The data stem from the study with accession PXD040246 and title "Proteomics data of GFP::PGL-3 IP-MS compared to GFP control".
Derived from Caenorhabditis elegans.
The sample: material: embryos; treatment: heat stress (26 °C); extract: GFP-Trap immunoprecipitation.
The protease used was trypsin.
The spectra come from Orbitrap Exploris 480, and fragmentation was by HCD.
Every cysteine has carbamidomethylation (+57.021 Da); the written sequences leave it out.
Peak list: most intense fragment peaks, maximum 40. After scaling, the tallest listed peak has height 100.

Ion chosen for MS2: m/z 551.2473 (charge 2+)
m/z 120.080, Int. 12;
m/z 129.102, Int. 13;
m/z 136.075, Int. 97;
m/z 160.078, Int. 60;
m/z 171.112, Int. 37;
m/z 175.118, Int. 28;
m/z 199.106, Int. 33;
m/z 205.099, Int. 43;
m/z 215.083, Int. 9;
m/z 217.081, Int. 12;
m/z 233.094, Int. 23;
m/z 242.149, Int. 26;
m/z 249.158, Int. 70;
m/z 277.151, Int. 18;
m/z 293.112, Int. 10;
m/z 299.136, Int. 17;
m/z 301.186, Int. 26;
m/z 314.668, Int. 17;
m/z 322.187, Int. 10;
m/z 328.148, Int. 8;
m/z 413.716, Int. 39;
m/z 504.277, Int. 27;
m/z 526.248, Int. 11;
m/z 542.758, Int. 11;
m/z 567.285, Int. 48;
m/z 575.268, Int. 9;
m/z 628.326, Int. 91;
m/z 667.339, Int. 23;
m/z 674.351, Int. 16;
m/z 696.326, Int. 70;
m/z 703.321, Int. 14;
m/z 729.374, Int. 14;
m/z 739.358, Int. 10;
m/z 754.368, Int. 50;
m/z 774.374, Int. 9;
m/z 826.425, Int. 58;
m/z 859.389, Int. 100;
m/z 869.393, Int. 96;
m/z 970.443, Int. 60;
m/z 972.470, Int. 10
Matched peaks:
136.075,immonium Y
175.118,y1
205.099,a2
215.083,b2-H2O
233.094,b2
504.277,y4
667.339,y5
754.368,y6
869.393,y7
970.443,y8
Sequence: MTDSYSLER (0.99)
Chemical formula: C45H72N12O18S; Cleavages seen: 6 of 8; From protein: Ubiquitin carboxyl-terminal hydrolase 7 (math-33, Q7JKC3); Location: 638-646; Species: Caenorhabditis elegans; Precursor neutral mass: 1100.480 Da